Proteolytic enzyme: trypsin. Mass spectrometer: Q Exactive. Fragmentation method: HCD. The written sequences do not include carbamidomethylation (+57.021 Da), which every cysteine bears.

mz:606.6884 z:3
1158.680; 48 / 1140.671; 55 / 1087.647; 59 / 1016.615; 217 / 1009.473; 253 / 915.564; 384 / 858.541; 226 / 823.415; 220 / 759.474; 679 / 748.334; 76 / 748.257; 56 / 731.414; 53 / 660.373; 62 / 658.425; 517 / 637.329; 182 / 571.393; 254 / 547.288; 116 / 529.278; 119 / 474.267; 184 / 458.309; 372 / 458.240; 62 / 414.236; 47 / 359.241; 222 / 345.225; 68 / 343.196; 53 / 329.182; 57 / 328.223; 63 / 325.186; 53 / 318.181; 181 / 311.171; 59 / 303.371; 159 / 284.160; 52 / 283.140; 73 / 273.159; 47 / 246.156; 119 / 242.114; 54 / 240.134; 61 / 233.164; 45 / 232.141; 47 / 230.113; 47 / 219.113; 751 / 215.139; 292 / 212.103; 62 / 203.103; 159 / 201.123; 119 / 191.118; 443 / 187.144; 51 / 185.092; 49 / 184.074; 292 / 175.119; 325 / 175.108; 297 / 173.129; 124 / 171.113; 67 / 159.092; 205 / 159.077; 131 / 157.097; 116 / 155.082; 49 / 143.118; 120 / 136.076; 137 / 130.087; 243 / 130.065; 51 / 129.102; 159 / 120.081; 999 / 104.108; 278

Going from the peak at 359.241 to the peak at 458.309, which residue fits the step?
Peak-to-peak difference 99.068; matches valine (V), residue mass 99.068.

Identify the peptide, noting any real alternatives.
FAVASAIAATGVTSLVLAR
Conf.: confident, 99%

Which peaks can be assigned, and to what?
120.081 (imm(F)); 129.102 (int(GV-28)); 143.118 (int(AV-28)); 157.097 (int(GV)); 159.077 (int(AS)); 171.113 (int(AV)); 173.129 (int(VT-28)); 175.119 (y(1)); 191.118 (a(2)); 201.123 (int(VT)); 212.103 (int(ASA-18)); 219.113 (b(2)); 230.113 (int(ASA)); 246.156 (y(2)); 318.181 (b(3)); 329.182 (int(AVAS)); 343.196 (int(ASAI)); 359.241 (y(3)); 458.240 (b(5)-18); 458.309 (y(4)); 529.278 (b(6)-18); 547.288 (b(6)); 571.393 (y(5)); 658.425 (y(6)); 660.373 (b(7)); 731.414 (b(8)); 759.474 (y(7)); 858.541 (y(8)); 915.564 (y(9)); 1016.615 (y(10)); 1087.647 (y(11)); 1140.671 (y(12)-18); 1158.680 (y(12))

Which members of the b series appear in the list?
b2, b3, b6, b7 and b8.